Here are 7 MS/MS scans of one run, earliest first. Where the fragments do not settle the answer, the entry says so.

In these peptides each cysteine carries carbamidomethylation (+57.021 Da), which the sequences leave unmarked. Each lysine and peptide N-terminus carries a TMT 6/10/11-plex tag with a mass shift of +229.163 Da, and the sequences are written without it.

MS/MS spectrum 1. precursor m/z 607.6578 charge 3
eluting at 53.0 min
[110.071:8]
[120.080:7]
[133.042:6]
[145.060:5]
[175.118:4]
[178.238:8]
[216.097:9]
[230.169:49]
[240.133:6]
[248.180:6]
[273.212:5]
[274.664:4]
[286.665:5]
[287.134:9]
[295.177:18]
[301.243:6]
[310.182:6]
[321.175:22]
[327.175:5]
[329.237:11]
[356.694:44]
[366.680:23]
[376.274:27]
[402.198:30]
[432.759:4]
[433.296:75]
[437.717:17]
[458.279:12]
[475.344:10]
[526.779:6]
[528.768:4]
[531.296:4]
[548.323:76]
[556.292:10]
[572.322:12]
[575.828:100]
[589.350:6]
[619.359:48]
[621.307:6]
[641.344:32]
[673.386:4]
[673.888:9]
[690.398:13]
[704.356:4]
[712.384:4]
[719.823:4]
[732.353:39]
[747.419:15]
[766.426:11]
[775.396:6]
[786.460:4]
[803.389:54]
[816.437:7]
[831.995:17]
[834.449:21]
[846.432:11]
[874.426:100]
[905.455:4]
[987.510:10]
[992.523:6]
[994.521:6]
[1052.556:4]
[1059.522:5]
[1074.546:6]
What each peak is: imm C(cam) at 133.042, internal SG at 145.060, internal SGA at 216.097, tag ion at 230.169, y3^2+ at 274.664, internal SGAA at 287.134, a1 at 301.243, y4^2+ at 310.182, b1 at 329.237, y1 at 376.274, y2 at 433.296, b2 at 458.279, y3-NH3 at 531.296, y3 at 548.323, b3 at 572.322, y4 at 619.359, y5 at 690.398, a4 at 704.356, b4 at 732.353, y6 at 747.419, a5 at 775.396, b5 at 803.389, y7-H2O at 816.437, y7 at 834.449, a6 at 846.432, b6 at 874.426, b7 at 987.510, b8 at 1074.546
Candidates, best first:
  VENCAALSGAAN(deam)GK [very high]
Precursor error: +0.6 ppm
Intensity explained: 58%
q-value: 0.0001
Stretches of unproven order: none

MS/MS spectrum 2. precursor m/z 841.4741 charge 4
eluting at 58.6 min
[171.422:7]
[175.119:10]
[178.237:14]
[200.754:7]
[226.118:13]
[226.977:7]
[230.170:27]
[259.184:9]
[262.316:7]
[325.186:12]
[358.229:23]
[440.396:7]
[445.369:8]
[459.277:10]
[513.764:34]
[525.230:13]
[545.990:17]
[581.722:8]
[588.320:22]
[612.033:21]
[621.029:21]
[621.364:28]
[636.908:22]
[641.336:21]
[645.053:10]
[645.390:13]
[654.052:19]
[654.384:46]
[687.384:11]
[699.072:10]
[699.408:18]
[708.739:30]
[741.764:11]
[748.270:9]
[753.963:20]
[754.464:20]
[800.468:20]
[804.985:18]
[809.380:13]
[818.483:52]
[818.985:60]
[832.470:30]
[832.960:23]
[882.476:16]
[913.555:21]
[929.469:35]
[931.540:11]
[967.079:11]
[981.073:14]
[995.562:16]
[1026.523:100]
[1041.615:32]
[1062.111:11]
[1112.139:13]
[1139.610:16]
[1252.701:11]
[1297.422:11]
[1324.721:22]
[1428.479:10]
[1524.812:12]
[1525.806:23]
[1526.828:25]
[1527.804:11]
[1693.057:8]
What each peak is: y1 at 175.119, tag ion at 230.170, b1 at 358.229, b2 at 459.277, b3 at 588.320, b4 at 687.384, b5 at 800.468, b6 at 913.555, b7 at 1041.615, b9 at 1252.701, b22-H2O^2+ at 1526.828
Candidates, best first:
  QTEVLLQPNPNARIEEFVYEKLDR with an M+3 precursor [moderate]

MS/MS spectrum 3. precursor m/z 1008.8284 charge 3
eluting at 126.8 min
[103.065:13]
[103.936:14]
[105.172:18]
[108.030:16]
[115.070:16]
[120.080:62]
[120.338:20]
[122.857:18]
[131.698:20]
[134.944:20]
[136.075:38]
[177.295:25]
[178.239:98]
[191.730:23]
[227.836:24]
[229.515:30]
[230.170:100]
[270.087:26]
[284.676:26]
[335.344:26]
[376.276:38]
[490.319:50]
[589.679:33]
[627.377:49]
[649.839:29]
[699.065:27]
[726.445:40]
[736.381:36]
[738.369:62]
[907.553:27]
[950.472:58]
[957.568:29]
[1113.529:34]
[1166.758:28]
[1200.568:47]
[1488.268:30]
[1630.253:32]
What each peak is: imm F at 120.080, imm Y at 136.075, tag ion at 230.170, y1 at 376.276, y2 at 490.319, y3 at 627.377, y9^2+ at 649.839, y4 at 726.445, b4 at 736.381, b6 at 950.472, b7 at 1113.529, b8 at 1200.568
Candidates, best first:
  YQTNVDYSFFTEPVSCEVHNK with an M+2 precursor [high]
Intensity explained: 45%
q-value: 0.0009
Stretches of unproven order: Y1-N4, V5-D6, F9-E12, P13-E17

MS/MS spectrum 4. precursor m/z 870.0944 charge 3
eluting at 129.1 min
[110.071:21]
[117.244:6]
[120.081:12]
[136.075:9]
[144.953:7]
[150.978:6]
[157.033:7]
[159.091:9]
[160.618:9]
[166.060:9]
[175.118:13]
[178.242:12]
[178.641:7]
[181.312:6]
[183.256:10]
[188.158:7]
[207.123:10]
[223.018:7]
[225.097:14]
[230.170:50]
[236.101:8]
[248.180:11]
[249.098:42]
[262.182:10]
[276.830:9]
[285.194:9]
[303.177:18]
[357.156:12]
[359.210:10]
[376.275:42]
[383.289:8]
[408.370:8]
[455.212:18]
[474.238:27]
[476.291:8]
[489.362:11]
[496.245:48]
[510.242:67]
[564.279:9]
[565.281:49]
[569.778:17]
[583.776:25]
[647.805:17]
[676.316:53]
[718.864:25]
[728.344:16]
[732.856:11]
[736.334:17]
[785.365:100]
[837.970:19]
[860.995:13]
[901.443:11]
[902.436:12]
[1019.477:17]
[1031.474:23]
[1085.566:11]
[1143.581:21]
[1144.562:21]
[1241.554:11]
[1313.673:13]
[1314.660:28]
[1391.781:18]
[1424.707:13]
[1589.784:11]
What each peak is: imm H at 110.071, imm F at 120.081, imm Y at 136.075, y1 at 175.118, tag ion at 230.170, y3 at 303.177, y5 at 474.238, b7^2+ at 510.242, b3 at 565.281, b8^2+ at 583.776, b9^2+ at 647.805, b10^2+ at 676.316, b4 at 728.344, b11^2+ at 732.856, b5 at 785.365, y9 at 902.436, b7 at 1019.477, y10 at 1031.474, y11 at 1144.562, y13 at 1314.660, y14-H2O at 1424.707, y15 at 1589.784
Candidates, best first:
  GYDYGPHFQGILEAN(deam)LEGNAGR [moderate]
  GYDYGPHFQGILEANLEGN(deam)AGR [very low]

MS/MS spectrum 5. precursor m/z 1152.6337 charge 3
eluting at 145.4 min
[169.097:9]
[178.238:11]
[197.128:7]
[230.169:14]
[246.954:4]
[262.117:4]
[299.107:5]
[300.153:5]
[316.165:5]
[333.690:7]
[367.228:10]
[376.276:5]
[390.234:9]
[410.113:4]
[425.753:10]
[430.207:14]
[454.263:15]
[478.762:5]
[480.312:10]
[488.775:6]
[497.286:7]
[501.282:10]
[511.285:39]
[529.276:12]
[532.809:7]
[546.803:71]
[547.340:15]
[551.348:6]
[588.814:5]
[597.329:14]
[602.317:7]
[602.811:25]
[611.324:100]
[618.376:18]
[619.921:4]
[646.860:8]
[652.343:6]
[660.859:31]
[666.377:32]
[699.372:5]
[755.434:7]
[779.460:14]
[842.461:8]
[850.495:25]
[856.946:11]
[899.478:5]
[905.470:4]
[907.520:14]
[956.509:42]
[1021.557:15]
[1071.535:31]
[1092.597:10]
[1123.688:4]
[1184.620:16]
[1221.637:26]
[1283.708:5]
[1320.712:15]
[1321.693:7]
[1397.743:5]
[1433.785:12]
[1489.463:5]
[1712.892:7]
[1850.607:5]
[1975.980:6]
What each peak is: internal PA at 169.097, internal PV at 197.128, tag ion at 230.169, internal FN at 262.117, internal IAD at 300.153, internal PAF at 316.165, b4^2+ at 333.690, b1 at 367.228, y1 at 376.276, b5^2+ at 390.234, b6^2+ at 425.753, internal PAFN at 430.207, b7^2+ at 454.263, y8^2+ at 478.762, b2 at 480.312, b8^2+ at 511.285, internal PAFNV at 529.276, b9^2+ at 546.803, y3 at 547.340, b3 at 551.348, b10-H2O^2+ at 602.317, b10-NH3^2+ at 602.811, b10^2+ at 611.324, y4 at 618.376, b11-NH3^2+ at 652.343, b11^2+ at 660.859, b4 at 666.377, y12^2+ at 699.372, y5 at 755.434, b5 at 779.460, y6 at 842.461, b6 at 850.495, y15^2+ at 856.946, y7 at 899.478, b7 at 907.520, y8 at 956.509, b8 at 1021.557, y9 at 1071.535, b9 at 1092.597, y10 at 1184.620, b10 at 1221.637, b11 at 1320.712, y12 at 1397.743, b12 at 1433.785, y15 at 1712.892
Candidates, best first:
  HIADLAGNAEVILPVPAFNVIN(deam)GGSHAGNK with an M+1 precursor [high]
Intensity explained: 86%
Stretches of unproven order: L13-V15, P16-F18, N19-V20, G28-N29

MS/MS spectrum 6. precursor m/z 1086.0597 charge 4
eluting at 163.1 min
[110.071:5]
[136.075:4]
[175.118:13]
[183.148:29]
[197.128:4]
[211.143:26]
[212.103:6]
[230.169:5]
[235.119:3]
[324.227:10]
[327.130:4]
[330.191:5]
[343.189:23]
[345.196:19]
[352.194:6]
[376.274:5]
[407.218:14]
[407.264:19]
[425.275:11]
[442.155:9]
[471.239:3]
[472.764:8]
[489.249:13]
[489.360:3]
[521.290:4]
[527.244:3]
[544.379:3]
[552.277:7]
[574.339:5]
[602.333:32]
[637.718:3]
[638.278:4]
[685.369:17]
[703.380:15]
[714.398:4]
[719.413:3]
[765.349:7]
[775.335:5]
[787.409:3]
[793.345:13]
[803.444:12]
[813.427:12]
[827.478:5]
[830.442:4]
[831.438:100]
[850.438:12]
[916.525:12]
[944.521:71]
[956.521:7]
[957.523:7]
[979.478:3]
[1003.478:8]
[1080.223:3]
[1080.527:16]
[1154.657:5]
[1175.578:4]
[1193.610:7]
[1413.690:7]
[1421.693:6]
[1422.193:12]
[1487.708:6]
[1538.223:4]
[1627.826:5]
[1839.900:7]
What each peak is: imm H at 110.071, imm Y at 136.075, y1 at 175.118, internal IP-CO at 183.148, internal IP at 211.143, internal PN at 212.103, tag ion at 230.169, internal HP at 235.119, internal IPI at 324.227, internal PND at 327.130, b1 at 345.196, internal ITH at 352.194, internal PILT at 425.275, internal PNDD at 442.155, b3-H2O at 471.239, b3 at 489.249, y4 at 552.277, a4 at 574.339, b4 at 602.333, b5-H2O at 685.369, b5 at 703.380, a6 at 803.444, b6-H2O at 813.427, b6 at 831.438, y7 at 850.438, a7 at 916.525, b7 at 944.521, y8 at 979.478, y9 at 1080.527, b9 at 1154.657, y10 at 1193.610, y12 at 1413.690, y25^2+ at 1421.693, y25^2+ isotope at 1422.193, y14 at 1627.826, y16 at 1839.900
Candidates, best first:
  N(deam)GSITQIPILTMPNDDITHPIPDLTGYITEGQIYVDR [high]
Precursor error: +0.2 ppm
Intensity explained: 75%
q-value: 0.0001
Stretches of unproven order: G2-S3, P8-I9, L10-M12, P13-I21, P22-D23, L24-T25, G26-Y27, G31-I33, Y34-D36

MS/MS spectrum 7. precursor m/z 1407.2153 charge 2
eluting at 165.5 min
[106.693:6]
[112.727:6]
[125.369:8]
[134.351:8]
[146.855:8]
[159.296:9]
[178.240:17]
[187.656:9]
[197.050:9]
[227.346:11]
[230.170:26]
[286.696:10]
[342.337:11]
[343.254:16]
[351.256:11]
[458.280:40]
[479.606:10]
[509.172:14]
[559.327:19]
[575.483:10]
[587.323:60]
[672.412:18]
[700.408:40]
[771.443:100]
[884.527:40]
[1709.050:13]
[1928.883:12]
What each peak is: tag ion at 230.170, b1 at 343.254, b2 at 458.280, a3 at 559.327, b3 at 587.323, a4 at 672.412, b4 at 700.408, b5 at 771.443, b6 at 884.527
Candidates, best first:
  LDEIAIPDFGTGAMENWGLITYR with an M+2 precursor [high]
  LDEIAIPDFGTGAMEN(deam)WGLITYR with an M+1 precursor [very low]
Intensity explained: 67%
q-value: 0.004
Stretches of unproven order: P7-R23

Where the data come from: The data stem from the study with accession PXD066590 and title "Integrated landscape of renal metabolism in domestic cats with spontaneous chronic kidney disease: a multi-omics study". The sample was obtained from Felis catus. Tissue bead-beaten in RIPA, spiked with beta-lactoglobulin, reduced, alkylated, acetone precipitated, trypsin/Lys-C digested, TMT 6-plex labelled, pooled, RP and SCX cleaned; nanoLC-MS/MS on Orbitrap Fusion Lumos, three injections per TMT set. The protein sample was treated with trypsin for digestion. Mass spectrometer used: Orbitrap Fusion Lumos.